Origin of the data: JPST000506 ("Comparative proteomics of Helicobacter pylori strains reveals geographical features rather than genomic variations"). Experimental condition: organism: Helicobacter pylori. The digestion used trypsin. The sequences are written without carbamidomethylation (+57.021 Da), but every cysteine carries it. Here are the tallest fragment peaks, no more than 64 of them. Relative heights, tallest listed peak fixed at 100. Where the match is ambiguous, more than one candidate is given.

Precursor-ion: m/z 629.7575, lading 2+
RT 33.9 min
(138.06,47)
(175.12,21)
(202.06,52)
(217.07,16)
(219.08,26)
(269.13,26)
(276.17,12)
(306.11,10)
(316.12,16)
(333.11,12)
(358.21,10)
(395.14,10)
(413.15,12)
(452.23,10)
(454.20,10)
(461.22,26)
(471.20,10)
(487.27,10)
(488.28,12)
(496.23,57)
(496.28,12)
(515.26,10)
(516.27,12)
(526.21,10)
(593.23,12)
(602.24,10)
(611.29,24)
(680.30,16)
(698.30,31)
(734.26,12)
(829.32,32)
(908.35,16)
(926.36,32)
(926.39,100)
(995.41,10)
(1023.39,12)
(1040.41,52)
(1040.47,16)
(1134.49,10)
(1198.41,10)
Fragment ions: 175.12 y1 +R, 611.29 y5, 698.30 y6 +S, 926.39 y8 +PM, 219.08 b2 +AM[+15.9949], 680.30 y6-H2O, 269.13 b3-CH4SO, 413.15 b4-NH3
Peptide call: AM[+15.9949]NPMSDGYTR
Posterior probability: 99%
Other contenders: none in contention
Modifications: oxidation on M2 | Formula: C50H79N15O19S2 | Precursor mass error: -9.0 ppm | Explained intensity: 30% | Backbone bonds with an ion: 5 of 10 | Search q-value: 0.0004 | Taxon: Helicobacter pylori | Neutral mass: 1257.500 Da